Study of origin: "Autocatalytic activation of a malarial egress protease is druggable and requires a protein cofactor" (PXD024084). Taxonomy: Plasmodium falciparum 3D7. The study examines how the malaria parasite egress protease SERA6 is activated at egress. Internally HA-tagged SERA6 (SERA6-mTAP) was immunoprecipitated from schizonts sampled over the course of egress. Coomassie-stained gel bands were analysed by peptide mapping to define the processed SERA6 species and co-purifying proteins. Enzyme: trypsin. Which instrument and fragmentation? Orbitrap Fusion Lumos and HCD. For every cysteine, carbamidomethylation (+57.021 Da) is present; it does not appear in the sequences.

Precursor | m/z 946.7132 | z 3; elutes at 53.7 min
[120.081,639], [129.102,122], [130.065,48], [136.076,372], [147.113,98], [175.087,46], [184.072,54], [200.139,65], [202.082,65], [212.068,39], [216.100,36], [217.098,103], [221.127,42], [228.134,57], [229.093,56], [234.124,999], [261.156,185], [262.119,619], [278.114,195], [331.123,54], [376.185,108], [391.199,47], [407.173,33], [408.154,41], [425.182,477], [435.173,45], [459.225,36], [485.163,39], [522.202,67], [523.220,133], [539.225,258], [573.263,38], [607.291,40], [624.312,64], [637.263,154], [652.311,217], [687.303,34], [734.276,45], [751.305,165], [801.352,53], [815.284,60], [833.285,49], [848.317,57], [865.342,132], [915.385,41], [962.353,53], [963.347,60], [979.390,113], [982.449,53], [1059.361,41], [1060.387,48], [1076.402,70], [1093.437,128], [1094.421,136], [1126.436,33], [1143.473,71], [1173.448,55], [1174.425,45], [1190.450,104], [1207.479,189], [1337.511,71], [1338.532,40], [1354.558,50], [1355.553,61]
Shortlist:
1. NFYNISNEN[Deamidated]GDNTFNNNNNNM[Oxidation]DNK - 65%
2. NFYNISN[Deamidated]ENGDNTFNNNNNNM[Oxidation]DNK - 15%
3. NFYNISNENGDN[Deamidated]TFNNNNNNM[Oxidation]DNK - 10%
Protein match: Merozoite surface protein MSA180 (PF3D7_1014100, Q8IJQ4)
Observed mass: 2837.118 Da
Fragment annotation (best match): y1+ at 147.113; y2+ at 261.156; y3+ at 376.185; y4+ at 523.220; y5+ at 637.263; y6+ at 751.305; y7+ at 865.342; y8+ at 979.390; y9+ at 1093.437; y10+ at 1207.479; y11+ at 1354.558; b2+ at 262.119; b3+ at 425.182; b4+ at 539.225; b5+ at 652.311; y1-H2O+ at 129.102; y5-CH4SO+ at 573.263; y6-CH4SO+ at 687.303; y6-NH3+ at 734.276; y7-CH4SO+ at 801.352; y7-NH3+ at 848.317; y9-NH3+ at 1076.402; y10-CH4SO+ at 1143.473; y10-NH3+ at 1190.450; y11-NH3+ at 1337.511; b3-H2O+ at 407.173; b3-NH3+ at 408.154; b4-NH3+ at 522.202; a2+ at 234.124; a5+ at 624.312; int(SN-H2O) at 184.072; int(NI-CO) at 200.139; int(SN) at 202.082; int(NT) at 216.100; int(NI) at 228.134; int(NN) at 229.093; int(YN) at 278.114; int(SNE) at 331.123; int(YNI) at 391.199; imm(F) at 120.081; imm(Y) at 136.076; y11+ 13C at 1355.553